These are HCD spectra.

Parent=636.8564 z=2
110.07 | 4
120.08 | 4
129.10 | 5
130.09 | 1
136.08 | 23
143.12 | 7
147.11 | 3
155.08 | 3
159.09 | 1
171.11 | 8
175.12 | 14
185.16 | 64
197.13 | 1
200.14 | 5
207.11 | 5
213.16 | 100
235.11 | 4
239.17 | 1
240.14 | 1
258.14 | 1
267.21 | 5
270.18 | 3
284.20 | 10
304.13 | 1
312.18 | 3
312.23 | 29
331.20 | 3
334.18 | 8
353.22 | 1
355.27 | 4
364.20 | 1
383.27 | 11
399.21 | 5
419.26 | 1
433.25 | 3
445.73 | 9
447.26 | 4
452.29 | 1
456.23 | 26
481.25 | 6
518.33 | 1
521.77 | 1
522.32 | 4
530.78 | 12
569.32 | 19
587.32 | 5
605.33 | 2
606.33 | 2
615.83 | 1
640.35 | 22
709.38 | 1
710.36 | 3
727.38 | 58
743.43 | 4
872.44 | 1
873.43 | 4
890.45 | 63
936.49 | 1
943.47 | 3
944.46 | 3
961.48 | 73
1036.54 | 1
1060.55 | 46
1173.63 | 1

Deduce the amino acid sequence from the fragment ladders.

In neutral form, the 2+ precursor at m/z 636.8564 has a mass of 1271.698 Da.

Here is the y series, read from the C-terminus and starting from water plus a proton (19.018):
y1 175.12: +156.10 = R
y2 312.18: +137.06 = H
y3 399.21: +87.03 = S
y4 456.23: +57.02 = G
y5 569.32: +113.09 = L/I
y6 640.35: +71.03 = A
y7 727.38: +87.03 = S
y8 890.45: +163.07 = Y
y9 961.48: +71.03 = A
y10 1060.55: +99.07 = V
y11 1173.63: +113.08 = L/I
Delta mass, final y ion to intact peptide (MH+): 99.08 = V

In the b series, reading runs from the N-terminus and begins at a proton (1.007):
b2 213.16: +212.15 = perhaps L/I + V (order unknown)
b3 312.23: +99.07 = V
b4 383.27: +71.04 = A

Matched to VLVAYSALGSHR, 1271.699 Da calc. Caveat: nothing in these steps tells L from I.

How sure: 0.99
Assigned peaks: b2 213.16; y9 961.48; a2 185.16; y8 890.45; y7 727.38; y10 1060.55; b3 312.23; y4 456.23; imm Y 136.08; y6 640.35; y5 569.32; y1 175.12; y10++ 530.78; b4 383.27; LVA internal 284.20; y8++ 445.73; VA internal 171.11; VAY internal 334.18; VA-CO internal 143.12; y9++ 481.25; y3 399.21; AY-CO internal 207.11; y11++ 587.32; imm H 110.07; AY internal 235.11; a4 355.27; LVAY internal 447.26; y8-NH3 873.43; y9-NH3 944.46; y2 312.18; y7-NH3 710.36; y9-H2O 943.47; y7-H2O 709.38; LGS internal 258.14; y8-H2O 872.44; y10-H2O++ 521.77; LGS-H2O internal 240.14; y7++ 364.20; y11 1173.63